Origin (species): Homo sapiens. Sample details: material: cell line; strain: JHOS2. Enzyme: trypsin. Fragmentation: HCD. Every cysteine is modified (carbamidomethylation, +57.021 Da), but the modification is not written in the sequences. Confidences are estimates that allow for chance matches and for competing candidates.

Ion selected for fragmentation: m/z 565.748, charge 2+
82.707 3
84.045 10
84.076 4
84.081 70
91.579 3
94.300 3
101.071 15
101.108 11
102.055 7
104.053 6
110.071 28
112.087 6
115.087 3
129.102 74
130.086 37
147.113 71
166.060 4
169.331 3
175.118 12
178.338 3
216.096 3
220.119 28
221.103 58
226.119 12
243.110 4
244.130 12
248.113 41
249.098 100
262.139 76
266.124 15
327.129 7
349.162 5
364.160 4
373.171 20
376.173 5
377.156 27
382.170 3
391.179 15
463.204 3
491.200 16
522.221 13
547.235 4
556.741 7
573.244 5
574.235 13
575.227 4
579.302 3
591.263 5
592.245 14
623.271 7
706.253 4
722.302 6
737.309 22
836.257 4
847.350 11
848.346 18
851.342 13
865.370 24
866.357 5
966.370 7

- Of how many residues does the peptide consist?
  Length: 9 residues.

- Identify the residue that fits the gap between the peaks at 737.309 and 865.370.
  Gap 128.061: glutamine (Q), residue mass 128.059.

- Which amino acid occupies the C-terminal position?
  The residue is lysine (K).

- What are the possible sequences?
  {"QHQNTMEDK": "99%"}

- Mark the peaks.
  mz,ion
84.045,immonium E-H2O
84.081,immonium K-NH3
101.071,a1
101.108,immonium K
102.055,immonium E
104.053,immonium M
110.071,immonium H
129.102,y1-H2O
130.086,y1-NH3
147.113,y1
216.096,internal NT
243.110,internal QN
244.130,y2-H2O
248.113,b2-H2O
249.098,b2-NH3
262.139,y2
266.124,b2
373.171,y3-H2O
376.173,b3-H2O
377.156,b3-NH3
391.179,y3
491.200,b4-NH3
522.221,y4
556.741,precursor-H2O++
591.263,b5-H2O
592.245,b5-NH3
623.271,y5
722.302,b6-H2O
737.309,y6
847.350,y7-H2O
848.346,y7-NH3
851.342,b7-H2O
865.370,y7
966.370,b8-H2O